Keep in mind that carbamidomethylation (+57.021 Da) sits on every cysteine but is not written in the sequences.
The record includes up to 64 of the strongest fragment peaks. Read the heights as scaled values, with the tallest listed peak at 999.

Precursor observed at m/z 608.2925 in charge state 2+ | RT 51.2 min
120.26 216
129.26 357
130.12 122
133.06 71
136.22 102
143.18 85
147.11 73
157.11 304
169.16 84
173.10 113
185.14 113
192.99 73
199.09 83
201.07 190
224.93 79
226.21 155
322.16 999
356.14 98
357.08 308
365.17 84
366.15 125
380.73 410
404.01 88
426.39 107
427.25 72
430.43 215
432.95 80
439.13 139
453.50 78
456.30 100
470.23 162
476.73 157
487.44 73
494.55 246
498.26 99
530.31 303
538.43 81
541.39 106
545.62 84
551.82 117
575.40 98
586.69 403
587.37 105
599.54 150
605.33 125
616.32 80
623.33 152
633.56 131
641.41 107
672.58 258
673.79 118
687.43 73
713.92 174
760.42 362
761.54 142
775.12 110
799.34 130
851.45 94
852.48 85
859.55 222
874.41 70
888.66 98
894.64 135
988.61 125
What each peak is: 322.16 -> y2+ +FR | 623.33 -> y5+ +EGD | 760.42 -> y6+ +H | 380.73 -> y6++ | 859.55 -> y7+ +V | 430.43 -> y7++ | 988.61 -> y8+ +E | 530.31 -> y9++ +A | 157.11 -> b1+ +(+43.01)-I | 357.08 -> b3+ +AE | 456.30 -> b4+ +V | 894.64 -> b8+ | 605.33 -> y5-H2O+ | 575.40 -> b5-H2O+ | 129.26 -> a1+ | 599.54 -> precursor-H2O++ | 120.26 -> F immonium | 761.54 -> y6+ isotope
Candidate: (+43.01)-IAEVHEGDFR
How sure: 0.85
PTMs: carbamylation on the N-terminus
Theoretical neutral mass: 1214.5680 Da
Mass error: +2.0 ppm
Explained intensity: 47%
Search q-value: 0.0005

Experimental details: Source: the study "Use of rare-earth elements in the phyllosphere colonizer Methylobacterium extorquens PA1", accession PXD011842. The sample was prepared from Methylorubrum extorquens PA1. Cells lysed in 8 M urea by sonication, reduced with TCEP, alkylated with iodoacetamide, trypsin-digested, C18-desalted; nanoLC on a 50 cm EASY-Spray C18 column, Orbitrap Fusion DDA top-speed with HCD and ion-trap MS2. Sample conditions: strain: PA1; material: bacterial cells. Protein digestion was performed with trypsin. MS instrument: Orbitrap Fusion | fragmentation: HCD. MS2 resolution: low (0.5 m/z tolerance).